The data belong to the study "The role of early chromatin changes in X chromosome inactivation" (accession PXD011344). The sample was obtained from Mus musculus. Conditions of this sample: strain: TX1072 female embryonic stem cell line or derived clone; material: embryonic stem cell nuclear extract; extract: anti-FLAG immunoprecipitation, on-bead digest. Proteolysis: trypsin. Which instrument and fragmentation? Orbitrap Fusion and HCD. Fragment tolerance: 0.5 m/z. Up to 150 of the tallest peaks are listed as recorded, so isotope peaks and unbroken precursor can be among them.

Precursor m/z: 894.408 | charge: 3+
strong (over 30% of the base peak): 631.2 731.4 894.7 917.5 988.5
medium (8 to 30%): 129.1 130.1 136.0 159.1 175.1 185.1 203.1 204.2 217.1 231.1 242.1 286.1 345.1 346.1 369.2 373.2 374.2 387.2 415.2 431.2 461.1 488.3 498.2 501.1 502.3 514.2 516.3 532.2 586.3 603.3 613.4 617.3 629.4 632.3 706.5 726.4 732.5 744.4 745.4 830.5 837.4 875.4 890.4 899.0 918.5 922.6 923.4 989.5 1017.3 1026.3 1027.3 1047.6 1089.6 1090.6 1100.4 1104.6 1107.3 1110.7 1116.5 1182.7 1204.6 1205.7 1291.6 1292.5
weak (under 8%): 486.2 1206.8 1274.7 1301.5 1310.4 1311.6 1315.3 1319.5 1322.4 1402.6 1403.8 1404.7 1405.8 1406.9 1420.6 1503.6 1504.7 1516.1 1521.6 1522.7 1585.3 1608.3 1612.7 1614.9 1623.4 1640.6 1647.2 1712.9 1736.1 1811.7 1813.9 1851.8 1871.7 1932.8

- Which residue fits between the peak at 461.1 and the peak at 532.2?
  Subtraction gives 71.1, which matches the residue mass of alanine (A) (71.0).

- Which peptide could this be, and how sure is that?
  TDEDAVLMDGLTESDTASVNENGLGK [very high]

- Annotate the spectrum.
  - y9, 917.5
- y7, 731.4
- b6, 631.2
- y10, 988.5
- y13, 1291.6
- y8, 830.5
- b5, 532.2
- y11, 1089.6
- y9 M+1, 918.5
- b7, 744.4
- y5, 488.3
- b8, 875.4
- y7 M+1, 732.5
- y4, 374.2
- y12, 1204.6
- b2, 217.1
- y2, 204.2
- y1-H2O, 129.1
- b4, 461.1
- y6, 617.3
- y13 M+1, 1292.5
- a6 or y12 2+, 603.3
- y10 M+1, 989.5
- y12 M+1, 1205.7
- y17-H2O 2+, 837.4
- y11 M+1, 1090.6
- y3 2+, 159.1
- b4 2+, 231.1
- b7 M+1, 745.4
- b3, 346.1
- y20 2+, 1026.3
- b5-H2O, 514.2
- b10, 1047.6
- b6 M+1, 632.3
- b7-H2O, 726.4
- y14-H2O, 1402.6
- y14, 1420.6
- y14-H2O M+1, 1403.8
- y15-H2O, 1503.6
- y15, 1521.6
- y15-H2O M+1, 1504.7
- y15 M+1, 1522.7
- b18, 1851.8

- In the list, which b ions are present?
  b2, b3, b4, b5, b6, b7, b8, b10 and b18.

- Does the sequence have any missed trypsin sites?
  Zero.

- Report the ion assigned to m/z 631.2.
  For m/z 631.2, the assignment is b6: the first 6 residues (TDEDAV), charge 1+.

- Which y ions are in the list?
  y2, y3, y4, y5, y6, y7, y8, y9, y10, y11, y12, y13, y14, y15 and y20.